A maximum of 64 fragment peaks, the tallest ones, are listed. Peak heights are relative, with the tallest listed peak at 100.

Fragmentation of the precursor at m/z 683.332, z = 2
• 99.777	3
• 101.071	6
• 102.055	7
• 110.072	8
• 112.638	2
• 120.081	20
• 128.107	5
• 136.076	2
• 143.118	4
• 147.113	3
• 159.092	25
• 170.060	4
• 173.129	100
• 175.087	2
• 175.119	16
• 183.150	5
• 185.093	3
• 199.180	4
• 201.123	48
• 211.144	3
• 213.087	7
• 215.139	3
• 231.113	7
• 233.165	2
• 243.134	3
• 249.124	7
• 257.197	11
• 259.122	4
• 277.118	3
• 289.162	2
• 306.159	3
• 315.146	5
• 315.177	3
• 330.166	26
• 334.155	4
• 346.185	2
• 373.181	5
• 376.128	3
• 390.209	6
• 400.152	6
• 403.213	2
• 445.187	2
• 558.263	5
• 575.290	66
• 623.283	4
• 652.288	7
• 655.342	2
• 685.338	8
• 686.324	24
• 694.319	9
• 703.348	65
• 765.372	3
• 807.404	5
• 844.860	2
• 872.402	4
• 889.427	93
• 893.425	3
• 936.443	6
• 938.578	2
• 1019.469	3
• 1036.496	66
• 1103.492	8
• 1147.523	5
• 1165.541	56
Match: SIEFWQGQTNR
Confidence: 0.99
Formula: C60H88N18O19
Calculated monoisotopic mass: 1364.6473 Da
Share of listed intensity explained: 82%
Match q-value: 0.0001
From protein: pyridoxal 5'-phosphate synthase (PNPO, G4M1K6)
Residues: 200-210
Taxon: Schistosoma mansoni
Peak annotations: 173.129 = a2, 889.427 = y7, 575.290 = y5, 1036.496 = y8, 703.348 = y6, 1165.541 = y9, 201.123 = b2, 330.166 = b3, 159.092 = imm W, 686.324 = y6-NH3, 120.081 = imm F, 175.119 = y1, 685.338 = y6-H2O, 102.055 = imm E, 249.124 = int. EF-CO, 101.071 = imm Q, 390.209 = y3, 315.146 = int. WQ, 373.181 = y3-NH3, 1147.523 = y9-H2O, 558.263 = y5-NH3, 334.155 = int. FW, 872.402 = y7-NH3, 277.118 = int. EF, 1019.469 = y8-NH3, 243.134 = int. IE, 306.159 = int. FW-CO, 215.139 = int. IE-CO, 289.162 = y2

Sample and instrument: Species sampled: Schistosoma mansoni. Conditions of this sample: material: esophageal fragment; time: adult, 45 days after mouse infection. The sample was digested using trypsin.